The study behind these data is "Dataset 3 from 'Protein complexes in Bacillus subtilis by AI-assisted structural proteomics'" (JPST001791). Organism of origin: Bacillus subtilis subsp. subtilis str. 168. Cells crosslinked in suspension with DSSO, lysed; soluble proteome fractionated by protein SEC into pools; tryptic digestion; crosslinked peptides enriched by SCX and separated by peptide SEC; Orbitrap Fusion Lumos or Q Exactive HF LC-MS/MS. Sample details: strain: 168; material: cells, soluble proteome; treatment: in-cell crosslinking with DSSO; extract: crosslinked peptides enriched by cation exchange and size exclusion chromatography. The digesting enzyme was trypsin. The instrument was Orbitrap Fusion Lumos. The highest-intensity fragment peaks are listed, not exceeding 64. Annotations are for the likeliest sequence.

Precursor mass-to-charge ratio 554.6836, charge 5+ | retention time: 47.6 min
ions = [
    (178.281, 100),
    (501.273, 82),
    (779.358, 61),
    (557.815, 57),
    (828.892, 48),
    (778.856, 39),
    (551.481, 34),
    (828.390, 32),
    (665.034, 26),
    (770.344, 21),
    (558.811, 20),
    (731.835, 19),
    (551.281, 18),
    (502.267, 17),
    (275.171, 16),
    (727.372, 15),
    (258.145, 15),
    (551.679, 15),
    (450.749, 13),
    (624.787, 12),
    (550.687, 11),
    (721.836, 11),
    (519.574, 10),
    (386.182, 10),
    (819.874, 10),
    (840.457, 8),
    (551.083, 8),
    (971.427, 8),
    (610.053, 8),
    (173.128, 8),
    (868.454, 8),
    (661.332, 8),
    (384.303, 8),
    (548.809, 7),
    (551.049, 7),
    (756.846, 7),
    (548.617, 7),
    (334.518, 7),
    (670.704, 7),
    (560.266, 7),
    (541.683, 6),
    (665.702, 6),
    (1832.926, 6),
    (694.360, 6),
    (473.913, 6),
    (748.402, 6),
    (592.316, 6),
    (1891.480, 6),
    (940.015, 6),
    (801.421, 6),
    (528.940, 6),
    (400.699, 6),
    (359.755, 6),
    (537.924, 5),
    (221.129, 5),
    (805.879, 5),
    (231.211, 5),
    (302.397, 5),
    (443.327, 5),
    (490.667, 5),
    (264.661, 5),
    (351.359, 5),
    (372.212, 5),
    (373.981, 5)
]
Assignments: {"275.171": "y2", "801.421": "y7", "450.749": "y8²⁺", "501.273": "y9²⁺", "334.518": "y9³⁺", "557.815": "y10²⁺", "372.212": "y10³⁺", "386.182": "b3", "971.427": "b8", "721.836": "b12²⁺", "778.856": "b13²⁺", "519.574": "b13³⁺", "828.390": "b14²⁺", "258.145": "y2-NH3", "548.809": "y10-H2O²⁺", "770.344": "b13-NH3²⁺", "819.874": "b14-NH3²⁺", "221.129": "a2", "551.083": "p-H2O⁵⁺", "551.281": "p-NH3⁵⁺", "502.267": "int MEIK", "551.481": "p-NH3⁵⁺ 13C", "551.679": "p-NH3⁵⁺ 13C2", "779.358": "b13²⁺ 13C", "828.892": "b14²⁺ 13C"}
Plausible peptides:
  TFHPDMEIKVEDNVLTVARPSDQK [0.90]
Modifications: none
Monoisotopic mass: 2768.3803 Da
Error: +0.5 ppm
Cleavages seen: 9 of 23
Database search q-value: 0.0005
Source protein: Large ribosomal subunit protein uL6 (rplF, P46898)
Residues: 37-60
Organism: Bacillus subtilis
Measured neutral mass: 2768.382 Da
Residues the ladder does not order: T1-H3, P4-I8, K9-D12, A18-D22, Q23-K24